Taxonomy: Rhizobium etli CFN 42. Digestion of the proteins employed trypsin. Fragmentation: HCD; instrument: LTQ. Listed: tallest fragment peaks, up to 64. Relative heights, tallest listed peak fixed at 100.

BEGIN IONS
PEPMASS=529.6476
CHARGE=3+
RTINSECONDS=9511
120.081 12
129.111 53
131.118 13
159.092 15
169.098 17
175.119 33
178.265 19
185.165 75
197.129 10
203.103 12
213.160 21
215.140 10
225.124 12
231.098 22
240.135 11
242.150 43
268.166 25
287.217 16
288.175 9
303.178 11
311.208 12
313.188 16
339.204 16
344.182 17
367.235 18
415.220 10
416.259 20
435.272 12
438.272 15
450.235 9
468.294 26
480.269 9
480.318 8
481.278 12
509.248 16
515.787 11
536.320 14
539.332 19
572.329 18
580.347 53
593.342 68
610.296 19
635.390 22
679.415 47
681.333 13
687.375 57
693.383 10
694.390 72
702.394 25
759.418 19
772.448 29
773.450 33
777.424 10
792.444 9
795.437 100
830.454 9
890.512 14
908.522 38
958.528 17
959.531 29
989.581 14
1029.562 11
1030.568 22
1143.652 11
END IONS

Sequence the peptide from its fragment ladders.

For precursor m/z 529.6476 and charge 3+: neutral mass 1585.921 Da.

From the C-terminus, the y series, with water plus one proton (19.018) as its origin:
y1 175.119: +156.101 = R
y3 435.272: +260.153 = a gap that may be F + L/I (this step gives no order)
y4 536.320: +101.048 = T
y5 593.342: +57.022 = G
y6 694.390: +101.048 = T
y7 795.437: +101.047 = T
y8 908.522: +113.085 = L/I
The gap from the last y ion to the whole peptide (MH+) is 678.41, which corresponds to a gap, not read here

The b series goes from the N-terminus, and its starting value is a proton (1.007):
b2 242.150: +241.143 = a gap that may be L/I + Q (this step gives no order)
b3 313.188: +71.038 = A
b5 481.278: +168.090 = a gap that may be A + P (this step gives no order)
b6 580.347: +99.069 = V
b7 679.415: +99.068 = V

These singly charged ions give only part of the sequence: <gap 241.143>A<gap 168.090>VVLTTGT<gap 260.153>R. I and L are not distinguished.

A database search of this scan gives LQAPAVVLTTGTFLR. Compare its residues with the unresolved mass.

241.143 Da is LQ, whose residues add up to 241.143.
168.090 Da is PA, whose residues add up to 168.090.
260.153 Da is FL, whose residues add up to 260.152.
The peptide's calculated mass is 1585.919 Da.

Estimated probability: 99%
Annotated peaks: 175.119 is y1, 435.272 is y3, 536.320 is y4, 593.342 is y5, 694.390 is y6, 795.437 is y7, 908.522 is y8, 242.150 is b2, 313.188 is b3, 481.278 is b5, 580.347 is b6, 679.415 is b7, 777.424 is y7-18, 890.512 is y8-18, 989.581 is y9-18, 225.124 is b2-17, 240.135 is int(APA), 268.166 is int(PAV), 339.204 is int(APAV), 367.235 is int(PAVV), 480.318 is int(PAVVL), 120.081 is imm(F)
Apparently also in the isolation window: VITELAWHSLFIR [z=3] - 213.160 is b2, 635.390 is y5, 772.448 is y6, 958.528 is y7, 1029.562 is y8